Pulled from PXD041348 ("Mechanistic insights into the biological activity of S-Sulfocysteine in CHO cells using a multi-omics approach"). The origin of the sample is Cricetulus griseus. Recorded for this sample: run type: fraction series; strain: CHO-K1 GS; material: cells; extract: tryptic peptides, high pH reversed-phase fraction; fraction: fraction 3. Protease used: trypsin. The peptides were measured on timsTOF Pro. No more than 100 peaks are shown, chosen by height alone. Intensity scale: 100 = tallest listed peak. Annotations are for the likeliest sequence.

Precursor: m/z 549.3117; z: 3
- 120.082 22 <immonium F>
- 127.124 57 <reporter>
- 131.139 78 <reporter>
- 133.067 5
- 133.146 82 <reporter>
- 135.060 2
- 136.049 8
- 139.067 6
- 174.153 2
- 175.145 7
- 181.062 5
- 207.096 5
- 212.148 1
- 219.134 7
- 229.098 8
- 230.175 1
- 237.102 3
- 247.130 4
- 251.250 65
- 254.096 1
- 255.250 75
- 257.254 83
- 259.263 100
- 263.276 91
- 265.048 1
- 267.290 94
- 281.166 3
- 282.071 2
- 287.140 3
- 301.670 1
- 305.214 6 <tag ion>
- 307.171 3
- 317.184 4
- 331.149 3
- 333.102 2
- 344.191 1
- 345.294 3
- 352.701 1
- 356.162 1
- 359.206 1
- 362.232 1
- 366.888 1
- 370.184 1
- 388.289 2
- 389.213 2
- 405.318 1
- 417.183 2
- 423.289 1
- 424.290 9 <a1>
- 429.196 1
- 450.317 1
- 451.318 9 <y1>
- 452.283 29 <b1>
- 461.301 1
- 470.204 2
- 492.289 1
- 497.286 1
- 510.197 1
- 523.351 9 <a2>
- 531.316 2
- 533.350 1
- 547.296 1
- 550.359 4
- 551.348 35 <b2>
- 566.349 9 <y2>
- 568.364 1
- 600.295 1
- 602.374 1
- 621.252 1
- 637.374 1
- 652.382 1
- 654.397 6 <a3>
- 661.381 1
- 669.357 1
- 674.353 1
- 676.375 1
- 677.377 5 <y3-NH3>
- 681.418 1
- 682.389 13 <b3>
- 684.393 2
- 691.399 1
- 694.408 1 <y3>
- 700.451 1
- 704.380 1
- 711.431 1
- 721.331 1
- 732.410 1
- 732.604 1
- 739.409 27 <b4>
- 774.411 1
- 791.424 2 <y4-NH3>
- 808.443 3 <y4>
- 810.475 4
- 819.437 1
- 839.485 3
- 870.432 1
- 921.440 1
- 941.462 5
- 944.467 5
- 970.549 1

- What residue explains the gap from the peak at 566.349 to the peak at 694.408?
  Observed 128.059, residue mass 128.059, matched to glutamine (Q).

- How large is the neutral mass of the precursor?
  Mass (neutral) 1644.913 Da, computed as (m/z − 1.00728) × 3.

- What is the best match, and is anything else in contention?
  * (tmtpro)-FVMGVNQDK(tmtpro) (confidence 99%)

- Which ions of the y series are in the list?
  y1, y2, y3 and y4.

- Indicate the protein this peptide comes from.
  Glyceraldehyde-3-phosphate dehydrogenase (GAPDH, P17244), residues 129 to 137 (shared; other genes: 13).